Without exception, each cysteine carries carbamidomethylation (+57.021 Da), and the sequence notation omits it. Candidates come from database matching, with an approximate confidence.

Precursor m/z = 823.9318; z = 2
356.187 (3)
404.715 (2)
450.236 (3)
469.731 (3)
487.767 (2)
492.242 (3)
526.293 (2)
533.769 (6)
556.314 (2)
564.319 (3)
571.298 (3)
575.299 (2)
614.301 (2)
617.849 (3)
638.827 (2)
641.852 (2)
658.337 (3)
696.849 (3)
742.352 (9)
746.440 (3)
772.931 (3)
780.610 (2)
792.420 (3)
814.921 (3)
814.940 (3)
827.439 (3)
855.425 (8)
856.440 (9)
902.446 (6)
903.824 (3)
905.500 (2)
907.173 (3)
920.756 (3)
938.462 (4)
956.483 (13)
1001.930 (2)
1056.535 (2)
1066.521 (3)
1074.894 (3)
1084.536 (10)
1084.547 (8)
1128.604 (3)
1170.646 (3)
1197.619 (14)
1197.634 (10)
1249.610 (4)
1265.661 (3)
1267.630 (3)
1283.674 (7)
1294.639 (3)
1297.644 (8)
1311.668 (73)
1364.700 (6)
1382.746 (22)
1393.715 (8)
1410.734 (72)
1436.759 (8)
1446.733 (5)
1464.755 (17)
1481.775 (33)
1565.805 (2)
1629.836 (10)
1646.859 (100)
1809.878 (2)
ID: FHK[hydroxyisobutyryl]DGALTQLNVAF (good, 90%)
Modified residues: hydroxyisobutyrylation on K3 | Molecular formula: C76H115N19O22 | Theoretical neutral mass: 1645.8464 Da | Error: +1.6 ppm | Intensity explained: 73% | Cleavages seen: 9 of 13 | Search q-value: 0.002 | Protein match: NADPH--cytochrome P450 reductase (Por, P37040) | Residues: 582-595 | Species: Mus musculus | Termini: one end was not made by the enzyme | Residues whose order the peaks leave open: F1-D4, G5-A6
Assignments:
- y4, 450.236
- b8-H2O++, 469.731
- b9-H2O++, 533.769
- b4, 614.301
- b6, 742.352
- y7, 792.420
- precursor-H2O++, 814.921
- a7, 827.439
- b7, 855.425
- y8, 905.500
- b8-H2O, 938.462
- b8, 956.483
- b9-H2O, 1066.521
- b9, 1084.547
- b10, 1197.619
- a11, 1283.674
- b11-NH3, 1294.639
- b11, 1311.668
- a12, 1382.746
- b12-NH3, 1393.715
- b12, 1410.734
- b13-NH3, 1464.755
- b13, 1481.775
- precursor, 1646.859

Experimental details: The sample under study is from Mus musculus. The sample: material: kidney. Proteins were digested with trypsin. The mass spectrometer was timsTOF Pro. Processing: isotope clusters collapsed and converted to charge 1; other peaks left as measured.